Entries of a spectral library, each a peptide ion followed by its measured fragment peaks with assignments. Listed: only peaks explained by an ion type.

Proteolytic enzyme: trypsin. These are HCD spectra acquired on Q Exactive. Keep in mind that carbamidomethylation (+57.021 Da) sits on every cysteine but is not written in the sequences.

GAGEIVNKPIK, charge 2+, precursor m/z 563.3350
129.065	24	b2
129.102	97	y1-H2O
130.086	44	y1-NH3
147.113	67	y1
159.076	20	internal GE-CO
183.149	25	internal PI-CO
186.088	40	b3
187.071	63	internal GE
211.144	18	internal PI
243.145	33	internal NK
260.195	14	y2
287.133	20	a4
300.156	27	internal GEI
315.131	29	b4
339.240	21	y3-H2O
357.249	100	y3
485.345	17	y4
599.393	32	y5
698.458	88	y6
811.535	42	y7
997.603	18	y9
P(correct): 0.99